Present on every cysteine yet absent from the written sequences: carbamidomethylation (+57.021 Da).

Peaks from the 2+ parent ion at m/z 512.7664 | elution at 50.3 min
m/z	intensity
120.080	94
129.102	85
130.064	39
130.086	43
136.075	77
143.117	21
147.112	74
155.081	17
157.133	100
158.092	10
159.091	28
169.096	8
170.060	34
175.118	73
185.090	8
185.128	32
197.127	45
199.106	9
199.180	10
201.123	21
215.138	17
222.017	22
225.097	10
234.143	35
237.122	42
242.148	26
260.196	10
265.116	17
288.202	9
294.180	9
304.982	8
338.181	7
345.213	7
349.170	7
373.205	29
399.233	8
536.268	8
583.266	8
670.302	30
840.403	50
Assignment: AIGLSSFDSK
Reliability: 0.99
Lower-ranked matches: n/a
Modifications: none
Formula: C45H73N11O16
Cleavages seen: 7 of 9
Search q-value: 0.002
From protein: Tubby-related protein 3 (Tulp3, O88413)
Protein positions: 447-456
Species: Mus musculus
Precursor neutral mass: 1023.518 Da
Peptide ends: one end was not made by the enzyme
Residues the ladder does not order: A1-I2, S6-F7
Assignments: y1 at 147.11 | y2 at 234.14 | y3 at 349.17 | y5 at 583.27 | y6 at 670.30 | y8 at 840.40 | b2 at 185.13 | b3 at 242.15 | y1-18 at 129.10 | y1-17 at 130.09 | a2 at 157.13 | int. LS at 201.12 | immonium F at 120.08

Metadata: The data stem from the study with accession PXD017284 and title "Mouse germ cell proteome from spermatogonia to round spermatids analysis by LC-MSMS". The biological material was derived from Mus musculus. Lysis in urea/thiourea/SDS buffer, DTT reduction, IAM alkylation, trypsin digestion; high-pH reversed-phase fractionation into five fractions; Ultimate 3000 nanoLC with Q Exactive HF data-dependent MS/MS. Experimental condition: material: male germ cells; fraction: fraction 2. The digestion used trypsin. MS instrument: Q Exactive HF | fragmentation: HCD.